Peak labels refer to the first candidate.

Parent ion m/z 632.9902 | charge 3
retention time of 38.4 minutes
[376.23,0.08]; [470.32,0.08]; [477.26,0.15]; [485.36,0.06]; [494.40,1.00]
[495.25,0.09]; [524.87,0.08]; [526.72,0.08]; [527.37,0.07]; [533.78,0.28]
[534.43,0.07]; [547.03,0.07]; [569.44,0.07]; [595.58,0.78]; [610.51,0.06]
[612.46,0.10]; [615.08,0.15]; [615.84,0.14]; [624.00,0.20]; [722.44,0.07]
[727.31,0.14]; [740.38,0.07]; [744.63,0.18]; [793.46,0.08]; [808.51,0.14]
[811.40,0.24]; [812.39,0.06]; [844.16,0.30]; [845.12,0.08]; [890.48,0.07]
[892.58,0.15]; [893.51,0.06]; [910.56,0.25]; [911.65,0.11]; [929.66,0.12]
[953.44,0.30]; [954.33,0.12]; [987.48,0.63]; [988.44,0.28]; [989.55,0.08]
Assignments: {"470.32": "y4", "494.40": "y9^2", "595.58": "y19^3", "612.46": "y6", "722.44": "b9-H2O", "727.31": "y7", "740.38": "b9", "744.63": "y15^2", "793.46": "b10-H2O", "808.51": "y17^2", "811.40": "b10", "812.39": "b10 isotope", "844.16": "y18^2", "890.48": "y8", "892.58": "y19^2 or b11-H2O", "910.56": "b11", "911.65": "b11 isotope", "987.48": "y9", "988.44": "y9 isotope"}
Interpretation: LPAGATGATAVPYDAATHGR (confidence 99%)
Molecular formula: C82H129N25O27
Precursor error: -0.1 ppm
Backbone bonds with an ion: 11 of 19
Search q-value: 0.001
Observed mass: 1895.949 Da

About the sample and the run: Experimental condition: organism: groundwater microbial community; material: filtered groundwater biomass; setting: high-CO2 cold-water geyser groundwater; extract: SDS protein extract, in-gel tryptic digest. Cleavage enzyme: trypsin. MS/MS on LTQ Orbitrap Elite, fragmentation by CID. Expect fragment mass errors of up to 0.5 m/z.